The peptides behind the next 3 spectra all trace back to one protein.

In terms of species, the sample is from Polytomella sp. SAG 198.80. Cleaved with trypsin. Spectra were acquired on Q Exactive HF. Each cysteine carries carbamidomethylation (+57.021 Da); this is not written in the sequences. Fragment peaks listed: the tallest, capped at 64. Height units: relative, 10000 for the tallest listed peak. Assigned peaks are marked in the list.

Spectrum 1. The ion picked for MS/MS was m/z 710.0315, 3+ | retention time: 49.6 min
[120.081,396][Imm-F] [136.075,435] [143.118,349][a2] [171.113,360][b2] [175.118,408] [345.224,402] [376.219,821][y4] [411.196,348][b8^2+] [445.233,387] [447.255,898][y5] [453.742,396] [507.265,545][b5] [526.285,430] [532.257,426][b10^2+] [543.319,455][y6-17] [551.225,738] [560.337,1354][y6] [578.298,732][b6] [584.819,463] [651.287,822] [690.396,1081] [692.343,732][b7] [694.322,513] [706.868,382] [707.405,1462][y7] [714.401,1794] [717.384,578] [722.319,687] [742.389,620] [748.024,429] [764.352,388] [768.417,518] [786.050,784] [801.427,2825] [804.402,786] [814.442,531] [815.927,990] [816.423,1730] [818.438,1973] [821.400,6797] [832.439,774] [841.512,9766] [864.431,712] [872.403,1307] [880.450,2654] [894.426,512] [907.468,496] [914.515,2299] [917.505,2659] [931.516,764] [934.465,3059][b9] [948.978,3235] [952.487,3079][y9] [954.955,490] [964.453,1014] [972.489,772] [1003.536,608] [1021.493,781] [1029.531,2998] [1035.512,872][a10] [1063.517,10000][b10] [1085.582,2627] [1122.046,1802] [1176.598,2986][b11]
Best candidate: VAAQHANELELMNFLAAASK (0.99)

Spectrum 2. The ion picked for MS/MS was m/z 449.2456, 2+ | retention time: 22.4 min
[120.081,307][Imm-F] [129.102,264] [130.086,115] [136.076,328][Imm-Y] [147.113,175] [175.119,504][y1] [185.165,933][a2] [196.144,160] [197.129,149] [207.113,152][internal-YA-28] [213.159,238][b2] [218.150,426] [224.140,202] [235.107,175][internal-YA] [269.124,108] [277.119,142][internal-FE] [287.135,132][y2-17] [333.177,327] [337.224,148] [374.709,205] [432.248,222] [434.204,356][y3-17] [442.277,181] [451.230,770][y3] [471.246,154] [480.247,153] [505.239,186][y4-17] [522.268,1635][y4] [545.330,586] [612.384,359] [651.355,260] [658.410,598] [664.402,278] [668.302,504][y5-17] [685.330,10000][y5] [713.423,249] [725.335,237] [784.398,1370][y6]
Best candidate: LVYAFER (0.99)

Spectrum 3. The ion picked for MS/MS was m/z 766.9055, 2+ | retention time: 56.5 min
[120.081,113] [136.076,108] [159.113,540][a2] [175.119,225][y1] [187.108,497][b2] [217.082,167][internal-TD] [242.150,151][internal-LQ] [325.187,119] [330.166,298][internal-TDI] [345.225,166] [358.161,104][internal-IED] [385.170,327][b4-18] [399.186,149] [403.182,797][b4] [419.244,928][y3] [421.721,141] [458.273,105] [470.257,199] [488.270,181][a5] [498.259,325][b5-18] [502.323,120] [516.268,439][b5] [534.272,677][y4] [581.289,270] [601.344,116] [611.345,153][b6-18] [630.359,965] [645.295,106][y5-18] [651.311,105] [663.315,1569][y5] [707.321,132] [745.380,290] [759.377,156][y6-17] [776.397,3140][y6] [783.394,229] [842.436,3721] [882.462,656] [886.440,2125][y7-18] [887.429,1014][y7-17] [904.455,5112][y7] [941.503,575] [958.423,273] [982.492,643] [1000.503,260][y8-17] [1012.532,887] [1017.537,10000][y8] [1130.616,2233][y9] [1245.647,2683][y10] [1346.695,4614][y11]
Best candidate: SVTDILQIEDMLR (0.99)

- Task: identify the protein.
  Uncharacterized protein (PPAR00522_LOCUS418, A0A7S0UNZ0, Polytomella parva).

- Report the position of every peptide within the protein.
  SVTDILQIEDMLR (92-104), VAAQHANELELMNFLAAASK (356-375), LVYAFER (510-516).

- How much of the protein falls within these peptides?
  The peptides include 40 of the 578 residues of the protein (7%).